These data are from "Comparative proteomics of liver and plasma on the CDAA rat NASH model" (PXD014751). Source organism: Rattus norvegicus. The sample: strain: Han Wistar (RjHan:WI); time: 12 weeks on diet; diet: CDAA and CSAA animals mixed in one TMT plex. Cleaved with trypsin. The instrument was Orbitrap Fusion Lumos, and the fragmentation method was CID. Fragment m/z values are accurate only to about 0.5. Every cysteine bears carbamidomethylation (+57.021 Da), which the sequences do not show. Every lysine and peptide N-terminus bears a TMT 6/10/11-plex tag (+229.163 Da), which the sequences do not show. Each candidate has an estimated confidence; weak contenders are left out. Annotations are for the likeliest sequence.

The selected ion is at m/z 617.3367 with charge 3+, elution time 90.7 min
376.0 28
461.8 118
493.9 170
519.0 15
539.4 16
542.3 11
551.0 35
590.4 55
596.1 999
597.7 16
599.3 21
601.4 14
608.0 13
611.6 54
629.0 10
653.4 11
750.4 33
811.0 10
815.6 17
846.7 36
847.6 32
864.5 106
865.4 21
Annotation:
493.9: b6 2+
864.5: y5
590.4: b8-H2O 2+
551.0: b7 2+
750.4: y4
376.0: y4 2+
599.3: b8 2+
865.4: y5 isotope
Peptide call: QRPM[Oxidation]IDNPNYK
Probability: 98%
Mods: oxidation on M4
Chemical formula: C75[13C]8H134N20[15N]2O23S
Calculated mass: 1848.9922 Da
Mass error: -2.1 ppm
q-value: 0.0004
Protein match: Calnexin (Canx, P35565)
Protein's organism: Rattus norvegicus
Peptide ends: one end was not made by the enzyme
Residues the ladder does not order: Q1-D6, N9-K11